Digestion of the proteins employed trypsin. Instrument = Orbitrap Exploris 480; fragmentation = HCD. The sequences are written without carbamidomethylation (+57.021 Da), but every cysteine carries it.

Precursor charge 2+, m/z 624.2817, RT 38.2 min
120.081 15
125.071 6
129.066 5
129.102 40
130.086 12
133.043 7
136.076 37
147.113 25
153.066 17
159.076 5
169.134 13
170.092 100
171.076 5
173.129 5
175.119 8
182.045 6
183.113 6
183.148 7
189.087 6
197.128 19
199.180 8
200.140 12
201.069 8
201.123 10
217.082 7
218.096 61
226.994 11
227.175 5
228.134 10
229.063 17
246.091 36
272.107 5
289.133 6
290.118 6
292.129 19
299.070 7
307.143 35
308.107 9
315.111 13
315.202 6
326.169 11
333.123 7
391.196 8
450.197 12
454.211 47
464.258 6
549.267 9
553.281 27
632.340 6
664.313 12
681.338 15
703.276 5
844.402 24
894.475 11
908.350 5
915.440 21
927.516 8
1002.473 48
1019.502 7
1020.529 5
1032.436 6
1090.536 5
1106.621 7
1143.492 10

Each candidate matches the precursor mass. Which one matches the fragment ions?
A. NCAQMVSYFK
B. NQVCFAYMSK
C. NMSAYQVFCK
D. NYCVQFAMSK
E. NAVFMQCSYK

Answer: C
Matched b and y fragment ions: 1 for A, 1 for B, 10 for C, 1 for D and 1 for E.

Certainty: very strong, 99%
Fragment assignments: 147.113 -> y1 +K | 307.143 -> y2 +C | 454.211 -> y3 +F | 553.281 -> y4 +V | 681.338 -> y5 +Q | 844.402 -> y6 +Y | 915.440 -> y7 +A | 1002.473 -> y8 +S | 246.091 -> b2 +NM | 333.123 -> b3 +S | 129.102 -> y1-18 | 130.086 -> y1-17 | 289.133 -> y2-18 | 290.118 -> y2-17 | 664.313 -> y5-17 | 229.063 -> b2-17 | 315.111 -> b3-18 | 218.096 -> a2 | 159.076 -> internal-SA | 200.140 -> internal-QV-28 | 228.134 -> internal-QV | 292.129 -> internal-YQ | 308.107 -> internal-FC | 391.196 -> internal-YQV | 450.197 -> internal-SAYQ | 120.081 -> imm. F | 133.043 -> imm. C(cam) | 136.076 -> imm. Y